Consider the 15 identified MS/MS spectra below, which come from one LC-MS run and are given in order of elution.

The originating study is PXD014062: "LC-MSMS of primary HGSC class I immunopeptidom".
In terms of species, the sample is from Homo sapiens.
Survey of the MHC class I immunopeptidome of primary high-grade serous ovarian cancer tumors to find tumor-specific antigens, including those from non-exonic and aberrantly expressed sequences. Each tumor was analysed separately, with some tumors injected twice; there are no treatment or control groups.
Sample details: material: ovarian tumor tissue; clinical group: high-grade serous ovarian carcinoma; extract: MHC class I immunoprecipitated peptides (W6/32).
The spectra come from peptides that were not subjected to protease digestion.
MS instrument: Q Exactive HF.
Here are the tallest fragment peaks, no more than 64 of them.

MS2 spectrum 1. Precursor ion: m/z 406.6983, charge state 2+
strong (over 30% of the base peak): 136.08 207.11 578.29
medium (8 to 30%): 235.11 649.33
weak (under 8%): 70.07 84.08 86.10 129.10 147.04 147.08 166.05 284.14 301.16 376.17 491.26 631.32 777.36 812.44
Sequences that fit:
* YASGRTTG (strong)
Formula: C33H53N11O13
Order not fixed by the main ion series: G4-G8
Labelled peaks: {"136.08": "imm. Y", "207.11": "a2", "235.11": "b2", "301.16": "internal-SGR", "491.26": "y5", "578.29": "y6", "631.32": "y7-H2O", "649.33": "y7"}

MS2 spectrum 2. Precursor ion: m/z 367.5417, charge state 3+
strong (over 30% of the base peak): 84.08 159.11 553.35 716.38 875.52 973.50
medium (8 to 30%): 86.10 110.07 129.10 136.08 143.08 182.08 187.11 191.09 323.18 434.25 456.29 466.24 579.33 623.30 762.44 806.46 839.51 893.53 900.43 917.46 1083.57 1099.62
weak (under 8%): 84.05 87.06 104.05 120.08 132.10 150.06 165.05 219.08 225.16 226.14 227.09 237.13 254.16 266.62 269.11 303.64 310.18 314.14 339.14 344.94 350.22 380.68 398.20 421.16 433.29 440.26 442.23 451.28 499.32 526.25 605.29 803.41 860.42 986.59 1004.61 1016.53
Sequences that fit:
* KLVHPTDKY (strong)
Formula: C51H81N13O14
From protein: Cytoplasmic FMR1-interacting protein 1 (CYFIP1, Q7L576)
Protein positions: 415-423
Species: Homo sapiens
Order not fixed by the main ion series: K1-V3, T6-D7
Labelled peaks: {"84.08": "imm. K-NH3", "86.10": "imm. L/I", "110.07": "imm. H", "136.08": "imm. Y", "182.08": "y1", "225.16": "b2-NH3", "303.64": "y5-NH3^2", "310.18": "y2", "380.68": "y6^2", "526.25": "y4", "605.29": "y5-H2O", "623.30": "y5"}

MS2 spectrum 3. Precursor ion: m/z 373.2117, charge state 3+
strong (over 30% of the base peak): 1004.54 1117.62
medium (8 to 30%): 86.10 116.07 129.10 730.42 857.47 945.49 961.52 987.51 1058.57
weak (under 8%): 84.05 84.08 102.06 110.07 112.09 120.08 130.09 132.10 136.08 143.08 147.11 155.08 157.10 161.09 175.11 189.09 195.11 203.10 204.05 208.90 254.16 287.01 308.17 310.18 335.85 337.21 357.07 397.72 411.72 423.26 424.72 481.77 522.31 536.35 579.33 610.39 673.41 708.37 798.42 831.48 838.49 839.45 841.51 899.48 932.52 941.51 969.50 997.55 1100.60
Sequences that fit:
* RPREGSRFL (strong)
Formula: C48H80N18O13
From protein: Rho guanine nucleotide exchange factor 5 (ARHGEF5, Q12774)
Protein positions: 1430-1438
Species: Homo sapiens
Order not fixed by the main ion series: S6-F8
Labelled peaks: {"84.05": "imm. E-H2O", "86.10": "imm. L/I", "102.06": "imm. E", "112.09": "imm. R-NH3", "120.08": "imm. F", "132.10": "y1", "254.16": "b2", "411.72": "b7-NH3^2", "522.31": "y4", "579.33": "y5", "708.37": "y6", "961.52": "y8", "969.50": "b8-NH3", "1117.62": "precursor"}
Probable co-eluting peptide: STTTGHLIYK, 3+, precursor 374.20. Ions: y1 147.11, b2 189.09, y2 310.18, y3 423.26, y4 536.35, y5 673.41, y6 730.42, y7 831.48, y8 932.52

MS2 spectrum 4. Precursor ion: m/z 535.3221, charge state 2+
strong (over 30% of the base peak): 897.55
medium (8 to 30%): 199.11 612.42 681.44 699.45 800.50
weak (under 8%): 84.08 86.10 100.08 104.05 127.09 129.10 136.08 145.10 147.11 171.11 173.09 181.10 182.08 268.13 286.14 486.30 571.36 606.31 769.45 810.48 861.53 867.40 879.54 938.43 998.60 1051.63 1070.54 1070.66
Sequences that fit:
* ATPTSPIRVK (very strong)
Formula: C47H84N14O14
From protein: Filamin-A (FLNA, P21333)
Protein positions: 856-865
Species: Homo sapiens
Order not fixed by the main ion series: P6-V9
Labelled peaks: {"84.08": "imm. K-NH3", "86.10": "imm. L/I", "129.10": "y1-H2O", "145.10": "a2", "147.11": "y1", "171.11": "internal-TP-CO", "173.09": "b2", "181.10": "internal-TP-H2O", "199.11": "internal-TP", "268.13": "internal-PTS-H2O", "286.14": "internal-PTS", "612.42": "y5", "681.44": "y6-H2O", "699.45": "y6", "800.50": "y7", "879.54": "y8-H2O", "897.55": "y8", "998.60": "y9"}

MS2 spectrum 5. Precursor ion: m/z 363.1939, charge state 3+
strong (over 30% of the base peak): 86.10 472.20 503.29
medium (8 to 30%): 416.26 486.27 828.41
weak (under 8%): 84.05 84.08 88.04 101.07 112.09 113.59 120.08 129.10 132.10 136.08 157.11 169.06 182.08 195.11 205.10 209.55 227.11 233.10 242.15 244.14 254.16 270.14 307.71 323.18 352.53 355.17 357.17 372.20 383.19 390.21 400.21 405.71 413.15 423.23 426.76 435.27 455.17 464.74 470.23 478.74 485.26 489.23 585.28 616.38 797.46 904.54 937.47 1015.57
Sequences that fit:
* RPCDISRQL (very strong)
Formula: C44H78N16O14S
Order not fixed by the main ion series: R1-P2
Labelled peaks: {"84.05": "imm. Q-NH3", "86.10": "imm. L/I", "88.04": "imm. D", "101.07": "imm. Q", "112.09": "imm. R-NH3", "132.10": "y1", "242.15": "y2-H2O", "244.14": "internal-SR", "254.16": "b2", "357.17": "b3", "372.20": "internal-SRQ", "405.71": "b7-H2O^2", "416.26": "y3", "455.17": "b4-NH3", "470.23": "b8-NH3^2", "472.20": "b4", "478.74": "b8^2", "486.27": "y4-NH3", "503.29": "y4", "585.28": "b5", "616.38": "y5", "828.41": "b7"}

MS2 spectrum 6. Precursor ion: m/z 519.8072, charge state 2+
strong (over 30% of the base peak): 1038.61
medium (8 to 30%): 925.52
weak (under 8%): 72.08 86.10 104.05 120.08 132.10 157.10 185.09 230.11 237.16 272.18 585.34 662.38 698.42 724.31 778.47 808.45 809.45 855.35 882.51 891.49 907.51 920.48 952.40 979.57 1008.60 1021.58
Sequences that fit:
* SPRLPAREL (strong)
Formula: C45H79N15O13
From protein: Iron-sulfur cluster assembly enzyme ISCU (ISCU, Q9H1K1)
Protein positions: 20-28
Species: Homo sapiens
Order not fixed by the main ion series: S1-P2, P5-R7
Labelled peaks: {"86.10": "imm. L/I", "132.10": "y1", "157.10": "a2", "185.09": "b2", "585.34": "y5", "698.42": "y6", "778.47": "b7", "907.51": "b8", "1038.61": "precursor"}

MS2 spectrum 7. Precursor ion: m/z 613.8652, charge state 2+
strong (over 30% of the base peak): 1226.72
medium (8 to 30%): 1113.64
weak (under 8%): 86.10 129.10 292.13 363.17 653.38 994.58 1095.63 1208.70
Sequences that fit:
* RPRKDLVETL (strong)
Formula: C53H95N17O16
From protein: DNA-dependent metalloprotease SPRTN (SPRTN, Q9H040)
Protein positions: 100-109
Species: Homo sapiens
Order not fixed by the main ion series: R1-D5, L6-E8
Labelled peaks: {"86.10": "imm. L/I", "653.38": "b5", "994.58": "b8", "1095.63": "b9", "1226.72": "precursor"}

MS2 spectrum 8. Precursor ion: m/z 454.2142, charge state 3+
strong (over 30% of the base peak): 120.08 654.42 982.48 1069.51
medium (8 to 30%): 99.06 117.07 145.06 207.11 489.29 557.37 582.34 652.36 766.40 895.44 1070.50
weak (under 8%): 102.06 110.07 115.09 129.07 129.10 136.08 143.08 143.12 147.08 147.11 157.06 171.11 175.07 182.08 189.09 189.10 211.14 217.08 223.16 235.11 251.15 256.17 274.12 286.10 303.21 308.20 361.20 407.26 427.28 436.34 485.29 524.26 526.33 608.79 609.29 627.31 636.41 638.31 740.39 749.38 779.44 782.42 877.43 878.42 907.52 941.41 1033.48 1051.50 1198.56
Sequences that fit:
* GSFSSENYWRK (very strong)
Formula: C61H85N17O19
From protein: RNA demethylase ALKBH5 (ALKBH5, Q6P6C2)
Protein positions: 360-370
Species: Homo sapiens
Order not fixed by the main ion series: G1-S2
Labelled peaks: {"102.06": "imm. E", "117.07": "a2", "120.08": "imm. F", "129.10": "y1-H2O", "136.08": "imm. Y", "145.06": "b2", "147.08": "internal-SS-CO", "147.11": "y1", "157.06": "internal-SS-H2O", "175.07": "internal-SS", "189.09": "internal-SE-CO", "207.11": "internal-SF-CO", "217.08": "internal-SE", "235.11": "internal-SF", "274.12": "b3-H2O", "303.21": "y2", "489.29": "y3", "608.79": "y9^2", "652.36": "y4", "749.38": "y5-NH3", "766.40": "y5", "877.43": "y6-H2O", "878.42": "y6-NH3", "895.44": "y6", "982.48": "y7", "1051.50": "y8-H2O", "1069.51": "y8", "1198.56": "y9-H2O"}

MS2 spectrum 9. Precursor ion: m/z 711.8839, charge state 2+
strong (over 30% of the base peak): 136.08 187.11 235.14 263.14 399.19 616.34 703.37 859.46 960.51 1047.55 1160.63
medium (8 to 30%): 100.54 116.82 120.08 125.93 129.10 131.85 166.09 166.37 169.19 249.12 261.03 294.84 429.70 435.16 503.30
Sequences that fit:
* YVISTGVSPSRGSL (strong)
Formula: C62H103N17O21
From protein: Plakophilin-4 (PKP4, Q99569)
Protein positions: 224-237
Species: Homo sapiens
Order not fixed by the main ion series: Y1-V2, G6-V7, P9-L14
Labelled peaks: {"136.08": "imm. Y", "187.11": "internal-VS", "235.14": "a2", "263.14": "b2", "616.34": "y6", "703.37": "y7", "859.46": "y9", "960.51": "y10", "1047.55": "y11", "1160.63": "y12"}

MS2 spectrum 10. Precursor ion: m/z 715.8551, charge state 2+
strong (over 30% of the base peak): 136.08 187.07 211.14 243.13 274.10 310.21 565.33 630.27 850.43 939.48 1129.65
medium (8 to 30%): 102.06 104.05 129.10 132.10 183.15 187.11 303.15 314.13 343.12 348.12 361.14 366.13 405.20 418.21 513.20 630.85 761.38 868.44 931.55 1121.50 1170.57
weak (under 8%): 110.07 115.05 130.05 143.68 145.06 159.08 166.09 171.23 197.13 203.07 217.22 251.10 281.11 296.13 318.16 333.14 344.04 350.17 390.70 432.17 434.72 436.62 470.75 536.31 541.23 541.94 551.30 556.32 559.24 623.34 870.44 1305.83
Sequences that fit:
* PLVPESSSAASSGEL (very strong)
Formula: C60H99N15O25
From protein: Golgi reassembly-stacking protein 2 (GORASP2, Q9H8Y8)
Protein positions: 369-383
Species: Homo sapiens
Order not fixed by the main ion series: P1-L2, P4-E5, S7-A9
Labelled peaks: {"102.06": "imm. E", "132.10": "y1", "183.15": "a2", "211.14": "b2", "243.13": "y2-H2O", "274.10": "internal-SGE", "296.13": "internal-PES-H2O", "310.21": "b3", "314.13": "internal-PES", "318.16": "y3", "333.14": "internal-SSSA", "361.14": "internal-SSGE", "405.20": "y4", "536.31": "b5", "559.24": "internal-PESSSA", "623.34": "b6", "850.43": "b9-H2O", "868.44": "b9", "939.48": "b10", "1121.50": "y12", "1170.57": "b13"}

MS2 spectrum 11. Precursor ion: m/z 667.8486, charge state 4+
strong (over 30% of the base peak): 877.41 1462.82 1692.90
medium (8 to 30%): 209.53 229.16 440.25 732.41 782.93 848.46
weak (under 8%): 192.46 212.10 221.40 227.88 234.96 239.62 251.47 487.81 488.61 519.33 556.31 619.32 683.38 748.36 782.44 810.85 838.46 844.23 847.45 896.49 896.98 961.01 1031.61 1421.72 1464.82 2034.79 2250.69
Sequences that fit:
* RSFEVEEVETPNSTPPRRVQTPL (strong)
Formula: C115H186N34O39
From protein: Septin-9 (SEPTIN9, Q9UHD8)
Protein positions: 29-51
Species: Homo sapiens
Order not fixed by the main ion series: R1-V5, N12-T21, P22-L23
Labelled peaks: {"212.10": "internal-PN", "229.16": "y2", "440.25": "y4-H2O", "619.32": "b5", "683.38": "y12^2", "748.36": "b6", "782.44": "y14^2", "838.46": "y15-NH3^2", "877.41": "b7", "896.49": "y16^2", "961.01": "y17^2", "1462.82": "y13", "1692.90": "y15"}

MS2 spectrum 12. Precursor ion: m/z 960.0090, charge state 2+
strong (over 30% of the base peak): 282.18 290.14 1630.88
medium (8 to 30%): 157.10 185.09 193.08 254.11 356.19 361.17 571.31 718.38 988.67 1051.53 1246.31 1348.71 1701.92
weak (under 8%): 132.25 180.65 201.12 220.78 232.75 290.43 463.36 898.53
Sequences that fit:
* VTVSSASTKGPSVFPLAPSS (strong)
Formula: C85H139N21O29
From protein: Immunoglobulin gamma-1 heavy chain (P0DOX5)
Protein positions: 115-134
Species: Homo sapiens
Order not fixed by the main ion series: V1-T2, V3-V13, P15-L16
Labelled peaks: {"157.10": "internal-PS-CO", "185.09": "internal-PS", "193.08": "y2", "201.12": "b2", "282.18": "b3-H2O", "290.14": "y3", "361.17": "y4", "571.31": "y6", "718.38": "y7", "1348.71": "b14"}

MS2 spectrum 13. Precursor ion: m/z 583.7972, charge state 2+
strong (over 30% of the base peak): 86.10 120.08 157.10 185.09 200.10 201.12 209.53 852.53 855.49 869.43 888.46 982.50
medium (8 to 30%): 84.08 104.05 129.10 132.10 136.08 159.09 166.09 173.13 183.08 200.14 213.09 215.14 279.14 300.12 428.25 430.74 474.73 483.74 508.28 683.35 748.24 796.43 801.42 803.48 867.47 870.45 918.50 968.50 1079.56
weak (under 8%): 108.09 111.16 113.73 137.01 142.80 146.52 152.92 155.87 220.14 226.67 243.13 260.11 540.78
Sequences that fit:
* SPDAFRTLM(ox)L (very strong)
Formula: C51H83N13O16S
From protein: Atrial natriuretic peptide receptor 1 (NPR1, P16066)
Protein positions: 247-256
Species: Homo sapiens
Order not fixed by the main ion series: F5-L8
Labelled peaks: {"86.10": "imm. L/I", "104.05": "imm. M", "120.08": "imm. F", "132.10": "y1", "157.10": "a2", "185.09": "b2", "213.09": "internal-PD", "215.14": "y2-CH4SO", "279.14": "y2", "300.12": "b3", "796.43": "y6", "803.48": "y7-CH4SO", "867.47": "y7", "870.45": "b8-H2O", "888.46": "b8", "918.50": "y8-CH4SO", "982.50": "y8", "1079.56": "y9"}

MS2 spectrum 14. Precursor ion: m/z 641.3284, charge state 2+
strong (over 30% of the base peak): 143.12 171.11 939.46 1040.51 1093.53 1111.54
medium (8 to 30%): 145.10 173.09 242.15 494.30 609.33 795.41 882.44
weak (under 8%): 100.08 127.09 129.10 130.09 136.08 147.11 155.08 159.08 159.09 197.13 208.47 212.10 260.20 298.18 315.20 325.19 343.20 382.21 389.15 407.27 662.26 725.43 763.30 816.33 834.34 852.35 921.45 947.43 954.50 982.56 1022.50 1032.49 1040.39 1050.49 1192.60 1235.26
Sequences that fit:
* AVATGSWDSFLK (very strong)
Formula: C59H88N14O18
Order not fixed by the main ion series: A1-V2
Labelled peaks: {"129.10": "y1-H2O", "130.09": "y1-NH3", "143.12": "a2", "145.10": "internal-AT-CO", "147.11": "y1", "155.08": "internal-AT-H2O", "159.08": "internal-TG", "159.09": "imm. W", "171.11": "b2", "173.09": "internal-AT", "242.15": "b3", "260.20": "y2", "315.20": "a4", "325.19": "b4-H2O", "343.20": "b4", "382.21": "b5-H2O", "389.15": "internal-SWD", "407.27": "y3", "494.30": "y4", "609.33": "y5", "795.41": "y6", "882.44": "y7", "921.45": "y8-H2O", "939.46": "y8", "1022.50": "y9-H2O", "1040.51": "y9", "1093.53": "y10-H2O", "1111.54": "y10", "1192.60": "y11-H2O"}

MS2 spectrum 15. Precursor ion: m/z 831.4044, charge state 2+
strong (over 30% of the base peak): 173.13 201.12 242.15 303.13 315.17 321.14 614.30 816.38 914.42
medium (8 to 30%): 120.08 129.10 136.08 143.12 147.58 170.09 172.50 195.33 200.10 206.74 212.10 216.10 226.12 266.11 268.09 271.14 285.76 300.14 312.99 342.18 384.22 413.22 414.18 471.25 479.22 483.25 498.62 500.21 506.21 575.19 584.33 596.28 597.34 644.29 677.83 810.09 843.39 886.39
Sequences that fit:
* SINPAMMAAAQAALQSS (strong)
Formula: C68H116N20O24S2
From protein: TAR DNA-binding protein 43 (TARDBP, Q13148)
Protein positions: 317-333
Species: Homo sapiens
Order not fixed by the main ion series: S1-I2, P4-M6, M7-A8, A9-L14, Q15-S17
Labelled peaks: {"173.13": "a2", "200.10": "internal-AQ", "201.12": "b2", "212.10": "internal-NP", "216.10": "internal-QS", "242.15": "internal-LQ", "271.14": "internal-AAQ", "300.14": "internal-PAM", "303.13": "y3-H2O", "315.17": "b3", "321.14": "y3", "342.18": "internal-AAAQ", "384.22": "internal-QAAL", "414.18": "internal-NPAM", "596.28": "b6-H2O", "614.30": "b6", "816.38": "b8"}